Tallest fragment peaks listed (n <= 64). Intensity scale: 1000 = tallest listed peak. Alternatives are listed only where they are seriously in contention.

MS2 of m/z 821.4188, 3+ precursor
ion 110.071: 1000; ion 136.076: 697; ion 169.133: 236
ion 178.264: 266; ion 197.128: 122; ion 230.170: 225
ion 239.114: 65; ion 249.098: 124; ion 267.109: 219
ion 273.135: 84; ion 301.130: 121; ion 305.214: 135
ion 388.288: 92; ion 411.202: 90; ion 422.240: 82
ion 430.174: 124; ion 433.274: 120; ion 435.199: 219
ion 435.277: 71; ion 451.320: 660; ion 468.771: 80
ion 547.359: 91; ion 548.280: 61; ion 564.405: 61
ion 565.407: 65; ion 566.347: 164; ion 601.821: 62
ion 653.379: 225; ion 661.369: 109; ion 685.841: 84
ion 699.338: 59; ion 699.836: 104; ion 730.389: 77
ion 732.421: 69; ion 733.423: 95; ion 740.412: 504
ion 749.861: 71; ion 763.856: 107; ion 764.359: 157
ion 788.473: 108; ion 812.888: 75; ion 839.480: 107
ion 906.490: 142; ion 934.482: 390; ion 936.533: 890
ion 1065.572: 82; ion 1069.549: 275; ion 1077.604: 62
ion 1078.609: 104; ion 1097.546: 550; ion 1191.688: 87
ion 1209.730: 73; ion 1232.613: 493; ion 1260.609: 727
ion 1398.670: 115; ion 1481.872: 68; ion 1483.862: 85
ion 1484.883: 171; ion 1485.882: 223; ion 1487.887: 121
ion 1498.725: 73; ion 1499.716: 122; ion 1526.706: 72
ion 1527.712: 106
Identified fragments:
451.320,y1 +K(tmtpro)
566.347,y2 +D
653.379,y3 +S
740.412,y4 +S
839.480,y5 +V
936.533,y6 +P
468.771,y6^2+
1065.572,y7 +E
601.821,y8^2+ +H
435.199,b3 +RYD
548.280,b4 +L
661.369,b5 +L
411.202,b6^2+ +C(cam)
934.482,b7 +L
1097.546,b8 +Y
1260.609,b9 +Y
699.338,b10^2+ +H
1526.706,b11 +E
763.856,b11^2+
906.490,a7
1069.549,a8
1232.613,a9
1498.725,a11
169.133,int PV-28
197.128,int PV
239.114,int HE-28
249.098,int HE-18
267.109,int HE
273.135,int YH-28
301.130,int YH
430.174,int YHE
110.071,H immonium
136.076,Y immonium
305.214,intact tag
764.359,b11^2+ isotope
1527.712,b11 isotope
Top hit: RYDLLC(cam)LYYHEPVSSDK(tmtpro)
Assignment confidence: 0.99
Chemical formula: C105[13C]7H169N25[15N]2O33S
Stretches of unproven order: R1-D3

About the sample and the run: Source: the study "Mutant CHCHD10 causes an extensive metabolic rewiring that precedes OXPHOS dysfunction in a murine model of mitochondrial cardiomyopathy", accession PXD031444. The sample was sourced from Mus musculus. Proteolysis: trypsin. Recorded with HCD fragmentation (instrument: Orbitrap Fusion Lumos).